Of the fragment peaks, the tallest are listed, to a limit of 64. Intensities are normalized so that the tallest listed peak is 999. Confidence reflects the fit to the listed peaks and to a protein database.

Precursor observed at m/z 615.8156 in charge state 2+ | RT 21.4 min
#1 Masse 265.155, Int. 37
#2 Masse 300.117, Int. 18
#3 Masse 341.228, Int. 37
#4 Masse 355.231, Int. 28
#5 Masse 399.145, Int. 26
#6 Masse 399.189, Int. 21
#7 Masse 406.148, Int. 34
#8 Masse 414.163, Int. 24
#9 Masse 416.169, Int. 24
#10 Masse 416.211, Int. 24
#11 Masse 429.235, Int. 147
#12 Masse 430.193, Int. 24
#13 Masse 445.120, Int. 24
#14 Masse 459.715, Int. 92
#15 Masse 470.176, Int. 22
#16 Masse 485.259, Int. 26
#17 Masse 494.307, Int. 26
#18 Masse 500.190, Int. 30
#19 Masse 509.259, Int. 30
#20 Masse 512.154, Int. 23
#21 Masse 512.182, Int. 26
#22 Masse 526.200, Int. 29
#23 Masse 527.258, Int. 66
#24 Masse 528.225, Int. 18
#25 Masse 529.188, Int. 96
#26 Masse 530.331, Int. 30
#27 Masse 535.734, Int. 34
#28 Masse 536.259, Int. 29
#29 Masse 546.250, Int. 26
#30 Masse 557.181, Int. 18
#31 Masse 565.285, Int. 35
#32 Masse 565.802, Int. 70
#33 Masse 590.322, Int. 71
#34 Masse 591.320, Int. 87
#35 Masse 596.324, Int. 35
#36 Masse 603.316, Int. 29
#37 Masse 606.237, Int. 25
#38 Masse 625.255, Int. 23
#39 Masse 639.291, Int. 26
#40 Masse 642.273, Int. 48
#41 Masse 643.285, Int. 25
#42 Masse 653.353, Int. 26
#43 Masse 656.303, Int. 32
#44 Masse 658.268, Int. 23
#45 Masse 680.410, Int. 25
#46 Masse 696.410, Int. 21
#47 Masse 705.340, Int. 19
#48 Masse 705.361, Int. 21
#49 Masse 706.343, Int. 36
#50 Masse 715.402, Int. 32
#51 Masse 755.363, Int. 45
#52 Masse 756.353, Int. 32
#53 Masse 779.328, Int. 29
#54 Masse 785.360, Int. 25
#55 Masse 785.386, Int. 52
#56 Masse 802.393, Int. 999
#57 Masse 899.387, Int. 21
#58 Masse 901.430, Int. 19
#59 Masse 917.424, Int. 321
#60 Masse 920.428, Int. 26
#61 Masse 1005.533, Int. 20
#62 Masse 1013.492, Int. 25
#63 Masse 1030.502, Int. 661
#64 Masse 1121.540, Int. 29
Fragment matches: y7 (802.393); y9 (1030.502); y8 (917.424); b4 (429.235); y5 (590.322); y10^2 (565.285); y7-17 (785.360); y9-17 (1013.492); int(DSNI) (430.193); int(PDSN) (414.163); y6 (705.340); int(PDS) (300.117)
Suggested sequence: TVIDPDSNIEK
Estimated probability: 99%
Other candidates: none in contention
Modifications: none
Formula: C52H87N13O21
Calculated mass: 1229.6139 Da
Intensity explained: 58%
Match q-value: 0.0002
Source protein: Acetylglutamate kinase (argB, Q576T8)
Location: 141-151
Organism: Brucella abortus
Stretches of unproven order: S7-K11

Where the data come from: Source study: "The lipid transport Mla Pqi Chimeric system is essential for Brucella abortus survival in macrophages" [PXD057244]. Sampled organism(s): Brucella abortus. Enzyme: trypsin. Instrument = timsTOF Pro.